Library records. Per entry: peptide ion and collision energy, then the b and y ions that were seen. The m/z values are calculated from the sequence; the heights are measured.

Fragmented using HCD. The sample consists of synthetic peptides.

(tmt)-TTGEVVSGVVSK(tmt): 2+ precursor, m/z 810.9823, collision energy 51
331.218 34 b1
376.276 15 y1
432.266 19 b2
463.308 18 y2
489.287 29 b3
562.376 6 y3
618.330 100 b4
717.398 26 b5
805.498 3 y6
816.466 7 b6
903.498 5 b7
960.520 5 b8

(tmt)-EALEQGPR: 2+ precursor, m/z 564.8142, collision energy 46
175.119 56 y1
272.172 19 y2
329.193 20 y3
359.213 63 b1
430.250 100 b2
457.252 46 y4
543.334 79 b3
586.294 6 y5
672.377 60 b4
699.378 10 y6
770.416 40 y7
800.435 13 b5
857.457 10 b6

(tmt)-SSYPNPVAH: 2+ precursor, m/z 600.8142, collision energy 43
156.077 71 y1
227.114 24 y2
317.202 10 b1
326.182 1 y3
404.234 35 b2
423.235 2 y4
537.278 3 y5
567.298 100 b3
664.350 5 b4
778.393 85 b5
875.446 3 b6
974.514 1 b7

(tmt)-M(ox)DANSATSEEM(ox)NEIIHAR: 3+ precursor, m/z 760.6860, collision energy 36
175.119 39 y1
246.156 52 y2
377.206 4 b1
383.215 100 y3
492.233 27 b2
496.299 83 y4
563.270 23 b3
609.383 70 y5
677.313 60 b4
738.426 41 y6
764.345 52 b5
835.382 61 b6
852.469 73 y7
936.429 27 b7
999.504 16 y8
1023.461 7 b8
1128.547 9 y9
1152.504 15 b9
1344.621 7 y11

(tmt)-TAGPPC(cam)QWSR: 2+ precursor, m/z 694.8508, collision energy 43
175.119 48 y1
262.151 11 y2
331.218 43 b1
402.255 33 b2
417.190 3 y6++
448.230 10 y3
459.276 100 b3
465.716 3 y7++
556.329 10 b4
576.289 8 y4
736.320 3 y5
813.413 11 b6
833.372 9 y6
930.425 11 y7
941.471 10 b7
987.447 15 y8
1058.484 14 y9
1214.583 4 b9

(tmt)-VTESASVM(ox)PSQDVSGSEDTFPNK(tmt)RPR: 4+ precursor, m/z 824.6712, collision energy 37
272.172 13 y2
329.239 13 b1
498.817 7 y6++
559.329 27 b3
622.875 53 y8++
646.361 27 b4
680.388 7 y9++
717.398 47 b5
749.384 13 y18+++
788.426 13 y11++
804.430 100 b6
816.936 20 y12++
860.452 40 y13++
903.498 40 b7
909.987 47 y14++
967.500 27 y15++
1031.529 13 y16++
1050.534 20 b8
1075.045 20 y17++
1123.572 67 y18++
1244.743 7 y8

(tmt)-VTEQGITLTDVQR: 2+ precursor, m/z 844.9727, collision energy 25
329.239 67 b1
402.246 100 y3
559.329 33 b3
1287.699 67 b10
1360.707 67 y12

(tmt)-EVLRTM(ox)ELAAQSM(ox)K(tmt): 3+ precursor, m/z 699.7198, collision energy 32
376.276 50 y1
610.343 50 y3
680.379 100 b10++
744.408 50 b11++